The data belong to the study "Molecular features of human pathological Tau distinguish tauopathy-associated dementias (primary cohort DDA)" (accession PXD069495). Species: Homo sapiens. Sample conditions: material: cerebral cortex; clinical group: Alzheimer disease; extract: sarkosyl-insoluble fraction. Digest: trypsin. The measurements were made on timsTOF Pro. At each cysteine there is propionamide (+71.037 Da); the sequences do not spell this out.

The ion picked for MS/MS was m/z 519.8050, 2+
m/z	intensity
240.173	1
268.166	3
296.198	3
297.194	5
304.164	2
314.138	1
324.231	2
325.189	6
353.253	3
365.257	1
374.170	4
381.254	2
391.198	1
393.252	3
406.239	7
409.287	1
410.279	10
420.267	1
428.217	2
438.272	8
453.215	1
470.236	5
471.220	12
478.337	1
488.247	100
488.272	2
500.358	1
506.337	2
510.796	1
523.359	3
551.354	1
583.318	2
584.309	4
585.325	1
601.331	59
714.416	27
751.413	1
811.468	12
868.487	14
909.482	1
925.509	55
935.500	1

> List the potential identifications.
* IGGPILPSER, 99%

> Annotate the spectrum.
268.166 [internal GPI], 297.194 [a4], 304.164 [y2], 314.138 [internal PSE], 324.231 [internal PIL], 325.189 [b4], 374.170 [y3-17], 381.254 [internal GPIL], 391.198 [y3], 406.239 [y7^2+], 410.279 [a5], 420.267 [b5-18], 438.272 [b5], 470.236 [y4-18], 471.220 [y4-17], 488.247 [y4], 510.796 [p-18^2+], 523.359 [a6], 551.354 [b6], 583.318 [y5-18], 584.309 [y5-17], 601.331 [y5], 714.416 [y6], 811.468 [y7], 868.487 [y8], 925.509 [y9]

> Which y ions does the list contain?
y2, y3, y4, y5, y6, y7, y8 and y9.

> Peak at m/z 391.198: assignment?
Ion: y3. m/z: 391.198. Corresponds to the last 3 residues (SER), charge 1+.

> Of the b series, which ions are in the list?
b4, b5 and b6.

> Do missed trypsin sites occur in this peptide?
The peptide contains none.